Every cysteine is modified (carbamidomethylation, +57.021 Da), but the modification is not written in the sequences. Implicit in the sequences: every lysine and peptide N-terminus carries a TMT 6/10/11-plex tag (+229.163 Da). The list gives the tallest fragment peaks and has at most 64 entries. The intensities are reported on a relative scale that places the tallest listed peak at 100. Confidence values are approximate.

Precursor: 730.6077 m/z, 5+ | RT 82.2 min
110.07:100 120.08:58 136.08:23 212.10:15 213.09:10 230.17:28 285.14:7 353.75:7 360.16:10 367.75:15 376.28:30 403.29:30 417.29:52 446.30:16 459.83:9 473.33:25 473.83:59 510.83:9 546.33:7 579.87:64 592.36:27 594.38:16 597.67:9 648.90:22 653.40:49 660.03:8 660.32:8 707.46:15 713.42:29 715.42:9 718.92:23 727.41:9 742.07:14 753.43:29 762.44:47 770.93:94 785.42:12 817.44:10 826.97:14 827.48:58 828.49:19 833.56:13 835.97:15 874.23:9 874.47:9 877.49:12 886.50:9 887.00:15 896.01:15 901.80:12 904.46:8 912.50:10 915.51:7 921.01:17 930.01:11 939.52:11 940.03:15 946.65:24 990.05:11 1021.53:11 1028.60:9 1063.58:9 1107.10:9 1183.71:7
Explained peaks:
376.28,y(1)
446.30,y(4)++
510.83,y(5)++
1183.71,y(6)
592.36,y(6)++
648.90,y(7)++
713.42,y(8)++
770.93,y(9)++
827.48,y(10)++
896.01,y(11)++
597.67,y(11)+++
939.52,y(12)++
990.05,y(13)++
1063.58,y(14)++
1107.10,y(15)++
901.80,y(19)+++
1021.53,y(22)+++
367.75,b(2)++
833.56,b(3)
417.29,b(3)++
946.65,b(4)
473.83,b(4)++
579.87,b(6)++
653.40,b(7)++
718.92,b(8)++
762.44,b(9)++
835.97,b(10)++
886.50,b(11)++
930.01,b(12)++
742.07,b(15)+++
887.00,y(11)-H2O++
753.43,b(9)-H2O++
826.97,b(10)-H2O++
877.49,b(11)-H2O++
921.01,b(12)-H2O++
213.09,internal PD
360.16,internal PDF
110.07,Imm-H
120.08,Imm-F
136.08,Imm-Y
230.17,tag ion
940.03,y(12)++ iso1
Candidate: KFVIPDFMSFTSHIDELYESAKK
Match confidence: secure
Alternatives: none
Molecular formula: C159[13C]16H270N32[15N]4O45S; Theoretical neutral mass: 3648.0085 Da; Mass error: -1.7 ppm; Matched intensity: 81%; Bond coverage: 19 of 22; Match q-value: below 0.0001; Organism: Mus musculus; Neutral mass: 3648.002 Da

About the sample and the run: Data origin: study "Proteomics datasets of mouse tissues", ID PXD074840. In terms of species, the sample is from Mus musculus. The sample: strain: C57BL/6N; sex: male and female mixed in TMT set. The proteins underwent trypsin digestion. Mass spectrometer: Orbitrap Exploris 240. Fragmentation method: HCD.